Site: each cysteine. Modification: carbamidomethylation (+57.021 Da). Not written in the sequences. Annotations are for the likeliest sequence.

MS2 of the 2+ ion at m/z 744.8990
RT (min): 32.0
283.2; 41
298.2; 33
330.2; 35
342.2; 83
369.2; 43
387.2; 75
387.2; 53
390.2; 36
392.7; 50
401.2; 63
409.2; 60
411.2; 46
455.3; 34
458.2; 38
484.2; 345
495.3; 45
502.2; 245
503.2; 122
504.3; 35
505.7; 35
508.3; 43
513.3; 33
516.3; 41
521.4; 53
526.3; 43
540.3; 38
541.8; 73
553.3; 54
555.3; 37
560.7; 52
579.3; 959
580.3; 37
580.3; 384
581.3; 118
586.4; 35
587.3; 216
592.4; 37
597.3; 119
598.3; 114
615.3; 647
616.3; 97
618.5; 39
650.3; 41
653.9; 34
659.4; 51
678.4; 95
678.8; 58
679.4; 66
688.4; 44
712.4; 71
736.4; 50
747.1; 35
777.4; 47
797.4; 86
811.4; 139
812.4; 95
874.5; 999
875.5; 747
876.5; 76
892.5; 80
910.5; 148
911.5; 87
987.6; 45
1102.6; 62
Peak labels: 283.2 y_2+, 579.3 y_5+, 678.4 y_6+, 777.4 y_7+, 874.5 y_8+, 987.6 y_9+, 1102.6 y_10+, 387.2 b_4+, 502.2 b_5+, 615.3 b_6+, 712.4 b_7+, 811.4 b_8+, 910.5 b_9+, 369.2 b_4-H2O+, 484.2 b_5-H2O+, 597.3 b_6-H2O+, 892.5 b_9-H2O+, 587.3 a_6+, 580.3 y_5+ isotope, 616.3 b_6+ isotope, 911.5 b_9+ isotope
Peptide candidates:
1. GDLTDLPVVPKATY (99%)
PTMs: none; Matched intensity: 58%; Backbone bonds with an ion: 7 of 13; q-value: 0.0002; Protein's organism: Homo sapiens; Neutral mass: 1487.783 Da; Order not fixed by the main ion series: G1-T4, P10-A12, T13-Y14

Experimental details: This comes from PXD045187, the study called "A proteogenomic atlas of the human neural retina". The biological material was derived from Homo sapiens. Experimental condition: material: neural retina; clinical group: healthy (no visual impairment). enzyme=chymotrypsin. Data were collected on timsTOF Pro 2. Fragment tolerance: 0.5 m/z.